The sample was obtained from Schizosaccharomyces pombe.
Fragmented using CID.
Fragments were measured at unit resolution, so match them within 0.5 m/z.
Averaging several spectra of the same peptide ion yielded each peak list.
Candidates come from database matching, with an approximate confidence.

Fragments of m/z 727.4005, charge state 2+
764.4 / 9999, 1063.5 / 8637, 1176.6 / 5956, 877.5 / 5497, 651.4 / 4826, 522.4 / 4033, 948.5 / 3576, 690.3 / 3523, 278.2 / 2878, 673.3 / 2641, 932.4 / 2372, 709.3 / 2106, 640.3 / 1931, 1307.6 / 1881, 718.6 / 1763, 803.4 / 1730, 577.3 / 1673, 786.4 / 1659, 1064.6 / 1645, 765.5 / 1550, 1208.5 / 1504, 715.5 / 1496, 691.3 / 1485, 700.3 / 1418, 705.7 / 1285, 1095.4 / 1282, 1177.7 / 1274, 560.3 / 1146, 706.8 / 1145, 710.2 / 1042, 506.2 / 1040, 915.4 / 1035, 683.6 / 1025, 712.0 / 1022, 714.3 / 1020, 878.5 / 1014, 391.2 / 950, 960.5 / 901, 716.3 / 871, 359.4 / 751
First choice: YNIDAILEYIVK
ID confidence: high, 99%
Theoretical neutral mass: 1452.7864 Da | Intensity explained: 84% | Backbone bonds with an ion: 10 of 11 | Protein: Eukaryotic translation initiation factor 2 subunit gamma (tif213, Q09130) | Organism: Schizosaccharomyces pombe | Residues the ladder does not order: Y1-N2
Peak identities: 278.2 [b2]; 359.4 [y3]; 391.2 [b3]; 506.2 [b4]; 522.4 [y4]; 560.3 [b5-NH3]; 577.3 [b5]; 651.4 [y5]; 673.3 [b6-NH3]; 690.3 [b6]; 691.3 [b6 13C]; 718.6 [parent-H2O²⁺]; 764.4 [y6]; 765.5 [y6 13C]; 786.4 [b7-NH3]; 803.4 [b7]; 877.5 [y7]; 878.5 [y7 13C]; 915.4 [b8-NH3]; 932.4 [b8]; 948.5 [y8]; 1063.5 [y9]; 1064.6 [y9 13C]; 1095.4 [b9]; 1176.6 [y10]; 1177.7 [y10 13C]; 1208.5 [b10]; 1307.6 [b11]